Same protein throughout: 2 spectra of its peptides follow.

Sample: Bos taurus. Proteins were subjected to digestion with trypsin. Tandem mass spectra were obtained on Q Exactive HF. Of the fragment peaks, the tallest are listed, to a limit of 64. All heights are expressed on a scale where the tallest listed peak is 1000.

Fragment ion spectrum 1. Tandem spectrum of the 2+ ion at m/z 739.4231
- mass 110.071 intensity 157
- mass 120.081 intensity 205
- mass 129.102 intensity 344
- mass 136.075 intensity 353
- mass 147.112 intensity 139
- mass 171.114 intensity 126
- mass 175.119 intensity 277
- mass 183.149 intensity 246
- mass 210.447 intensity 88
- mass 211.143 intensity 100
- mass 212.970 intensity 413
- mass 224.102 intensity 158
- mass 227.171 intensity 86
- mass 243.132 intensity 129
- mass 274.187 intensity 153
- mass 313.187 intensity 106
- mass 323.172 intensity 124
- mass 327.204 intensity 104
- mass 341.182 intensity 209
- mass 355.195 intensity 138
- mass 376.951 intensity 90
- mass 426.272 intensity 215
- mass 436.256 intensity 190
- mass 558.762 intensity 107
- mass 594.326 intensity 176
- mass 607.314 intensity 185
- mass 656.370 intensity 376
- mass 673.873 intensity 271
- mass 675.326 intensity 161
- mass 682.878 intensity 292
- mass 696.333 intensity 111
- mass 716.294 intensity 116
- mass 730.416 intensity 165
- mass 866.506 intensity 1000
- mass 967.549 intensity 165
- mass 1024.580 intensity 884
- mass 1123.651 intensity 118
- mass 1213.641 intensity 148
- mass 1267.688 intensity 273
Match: LPGSVGTPLPGVEVR
Match probability: 0.99
Annotation: y1 (175.119), y2 (274.187), y6 (656.370), y8 (866.506), y9 (967.549), y10 (1024.580), y11 (1123.651), y13 (1267.688), y14^2 (682.878), b2 (211.143), b4 (355.195), y14-18^2 (673.873), b5-18 (436.256), b7-18 (594.326), a2 (183.149), a4 (327.204), precursor-18^2 (730.416), PGSV internal (341.182)

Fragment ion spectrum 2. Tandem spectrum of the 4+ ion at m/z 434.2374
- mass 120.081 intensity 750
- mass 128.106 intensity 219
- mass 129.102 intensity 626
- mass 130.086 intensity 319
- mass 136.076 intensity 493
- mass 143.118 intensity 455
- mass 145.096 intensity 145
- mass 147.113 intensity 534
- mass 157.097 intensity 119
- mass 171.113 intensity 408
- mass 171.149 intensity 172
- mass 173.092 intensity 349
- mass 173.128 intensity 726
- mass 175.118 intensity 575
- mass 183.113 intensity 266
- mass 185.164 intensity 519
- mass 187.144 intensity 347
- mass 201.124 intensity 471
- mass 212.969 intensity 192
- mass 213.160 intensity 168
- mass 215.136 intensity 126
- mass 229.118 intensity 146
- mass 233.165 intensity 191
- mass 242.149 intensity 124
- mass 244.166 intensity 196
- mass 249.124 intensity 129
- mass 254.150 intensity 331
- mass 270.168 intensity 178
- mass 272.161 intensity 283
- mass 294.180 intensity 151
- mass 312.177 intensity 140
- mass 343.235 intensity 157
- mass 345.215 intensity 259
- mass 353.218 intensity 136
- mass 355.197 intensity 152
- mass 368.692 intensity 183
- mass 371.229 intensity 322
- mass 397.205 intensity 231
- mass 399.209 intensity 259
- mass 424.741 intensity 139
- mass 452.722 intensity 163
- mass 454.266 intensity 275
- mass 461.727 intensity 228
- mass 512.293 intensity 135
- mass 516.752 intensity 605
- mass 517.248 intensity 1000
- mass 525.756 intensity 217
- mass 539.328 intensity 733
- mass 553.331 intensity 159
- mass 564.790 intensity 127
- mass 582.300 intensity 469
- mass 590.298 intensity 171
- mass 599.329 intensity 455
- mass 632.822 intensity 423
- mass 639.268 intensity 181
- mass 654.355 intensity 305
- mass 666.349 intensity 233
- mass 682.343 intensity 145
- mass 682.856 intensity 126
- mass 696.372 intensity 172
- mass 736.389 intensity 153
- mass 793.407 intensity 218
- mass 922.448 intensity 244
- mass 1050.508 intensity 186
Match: VTAVVTLQEGHSLSHR
Match probability: 0.99
Annotation: y1 (175.118), y2 (312.177), y3 (399.209), y4 (512.293), y5 (599.329), y6 (736.389), y6^2 (368.692), y7 (793.407), y7^2 (397.205), y8 (922.448), y8^2 (461.727), y9 (1050.508), y9^2 (525.756), y10^2 (582.300), y11^2 (632.822), b2 (201.124), b3 (272.161), b4 (371.229), y8-18^2 (452.722), y9-18^2 (516.752), y9-17^2 (517.248), b2-18 (183.113), b3-18 (254.150), b4-18 (353.218), b6-18 (553.331), a2 (173.128), a3 (244.166), a4 (343.235), AV-28 internal (143.118), TA-28 internal (145.096), AV internal (171.113), TA internal (173.092), LQ internal (242.149)

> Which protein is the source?
Malonate--CoA ligase ACSF3, mitochondrial (ACSF3, Q58DN7).

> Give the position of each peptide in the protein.
LPGSVGTPLPGVEVR (374-388), VTAVVTLQEGHSLSHR (516-531).

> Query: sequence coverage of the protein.
They cover 31 of 586 residues (5%).